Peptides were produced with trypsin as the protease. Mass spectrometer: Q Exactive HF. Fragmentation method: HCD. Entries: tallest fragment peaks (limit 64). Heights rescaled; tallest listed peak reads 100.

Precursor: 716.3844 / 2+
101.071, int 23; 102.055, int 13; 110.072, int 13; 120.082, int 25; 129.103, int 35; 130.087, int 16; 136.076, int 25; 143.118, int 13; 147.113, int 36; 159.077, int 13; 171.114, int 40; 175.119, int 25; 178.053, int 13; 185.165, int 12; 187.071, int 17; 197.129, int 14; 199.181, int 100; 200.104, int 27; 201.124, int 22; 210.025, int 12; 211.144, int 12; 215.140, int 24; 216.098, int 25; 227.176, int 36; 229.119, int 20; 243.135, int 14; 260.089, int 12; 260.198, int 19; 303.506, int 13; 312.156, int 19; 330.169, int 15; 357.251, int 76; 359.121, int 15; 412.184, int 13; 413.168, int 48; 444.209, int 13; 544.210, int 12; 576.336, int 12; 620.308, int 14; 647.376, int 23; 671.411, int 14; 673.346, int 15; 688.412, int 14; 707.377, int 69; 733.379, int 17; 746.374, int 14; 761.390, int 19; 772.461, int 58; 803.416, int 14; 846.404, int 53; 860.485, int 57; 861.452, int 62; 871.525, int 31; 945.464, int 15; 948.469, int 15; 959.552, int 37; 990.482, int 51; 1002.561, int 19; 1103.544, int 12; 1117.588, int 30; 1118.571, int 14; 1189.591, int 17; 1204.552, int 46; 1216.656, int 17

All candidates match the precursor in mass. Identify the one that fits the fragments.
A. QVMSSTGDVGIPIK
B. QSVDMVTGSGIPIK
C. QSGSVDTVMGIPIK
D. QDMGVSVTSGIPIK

The answer is QSVDMVTGSGIPIK, option B.

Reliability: 0.99
Assignments: y1 = 147.113, y2 = 260.198, y3 = 357.251, y7 = 671.411, y8 = 772.461, y9 = 871.525, y10 = 1002.561, y11 = 1117.588, y12 = 1216.656, b2 = 216.098, y1-H2O = 129.103, y1-NH3 = 130.087, b4-H2O = 412.184, b4-NH3 = 413.168, b5-NH3 = 544.210, a1 = 101.071, precursor-H2O++ = 707.377